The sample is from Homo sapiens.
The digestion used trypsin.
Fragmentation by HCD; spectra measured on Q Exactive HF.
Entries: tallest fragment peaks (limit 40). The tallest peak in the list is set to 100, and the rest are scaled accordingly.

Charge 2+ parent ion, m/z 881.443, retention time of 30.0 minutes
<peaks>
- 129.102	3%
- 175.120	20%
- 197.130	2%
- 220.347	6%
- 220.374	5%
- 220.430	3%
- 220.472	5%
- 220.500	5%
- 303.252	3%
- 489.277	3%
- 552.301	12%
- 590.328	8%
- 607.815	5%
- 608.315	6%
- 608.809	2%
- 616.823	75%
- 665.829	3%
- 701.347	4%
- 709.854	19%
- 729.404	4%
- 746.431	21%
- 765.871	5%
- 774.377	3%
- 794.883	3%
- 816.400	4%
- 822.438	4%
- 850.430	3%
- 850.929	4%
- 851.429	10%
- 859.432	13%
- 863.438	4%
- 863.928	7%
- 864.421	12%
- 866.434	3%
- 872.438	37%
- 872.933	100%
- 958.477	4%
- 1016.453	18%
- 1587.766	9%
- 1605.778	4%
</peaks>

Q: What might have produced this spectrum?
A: ITEADEKNDRTSLNR
Confidence: 0.99

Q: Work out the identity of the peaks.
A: 175.120 y1+ | 489.277 y4+ | 590.328 y5+ | 746.431 y6+ | 552.301 y9++ | 616.823 y10++ | 709.854 y12++ | 774.377 y13++ | 1016.453 b9+ | 1587.766 b14+ | 729.404 y6-NH3+ | 958.477 y8-NH3+ | 607.815 y10-H2O++ | 608.315 y10-NH3++ | 665.829 y11-NH3++ | 701.347 y12-NH3++ | 197.130 b2-H2O+ | 872.438 precursor-H2O++ | 872.933 precursor-NH3++

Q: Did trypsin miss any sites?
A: 2 missed, following K7 and R10.

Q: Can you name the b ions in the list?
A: b9 and b14.